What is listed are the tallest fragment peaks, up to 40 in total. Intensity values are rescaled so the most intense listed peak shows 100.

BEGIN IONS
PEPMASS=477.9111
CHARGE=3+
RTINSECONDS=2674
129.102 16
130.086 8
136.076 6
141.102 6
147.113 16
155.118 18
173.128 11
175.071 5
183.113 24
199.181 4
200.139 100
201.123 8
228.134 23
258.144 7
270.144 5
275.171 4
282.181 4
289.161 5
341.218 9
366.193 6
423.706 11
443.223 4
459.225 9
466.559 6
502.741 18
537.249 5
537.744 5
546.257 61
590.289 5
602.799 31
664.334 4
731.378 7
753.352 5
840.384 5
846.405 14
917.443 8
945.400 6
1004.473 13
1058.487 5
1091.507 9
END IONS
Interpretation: NLLSSAN[Deamidated]RDNAQK
Estimated confidence: 98%
Not ruled out: -
Formula: C57H98N20O23; Backbone bonds with an ion: 8 of 12; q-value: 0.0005; Source protein: Matrilin-3 (MATN3, A0A2B4SV97); Location: 123-135; Residues the ladder does not order: N1-L2, R8-A11
Fragment matches: 147.113 y1 +K, 275.171 y2 +Q, 731.378 y6, 366.193 y6++, 846.405 y7 +N[Deamidated], 423.706 y7++, 917.443 y8 +A, 459.225 y8++, 1004.473 y9 +S, 502.741 y9++, 1091.507 y10 +S, 546.257 y10++, 602.799 y11++ +L, 228.134 b2 +NL, 341.218 b3 +L, 129.102 y1-H2O, 130.086 y1-NH3, 258.144 y2-NH3, 443.223 y4-NH3, 537.249 y10-H2O++, 537.744 y10-NH3++, 200.139 a2, 173.128 int LS-CO, 175.071 int SS, 183.113 int LS-H2O, 201.123 int LS

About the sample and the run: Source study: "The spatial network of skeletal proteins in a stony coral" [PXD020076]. Sample organism: Stylophora pistillata. The sample: material: skeleton (cleaned skeletal powder); treatment: BS3 cross-linking; extract: EDTA-soluble skeletal organic matrix. Enzymatic digestion was performed using trypsin. Source instrument: Q Exactive HF.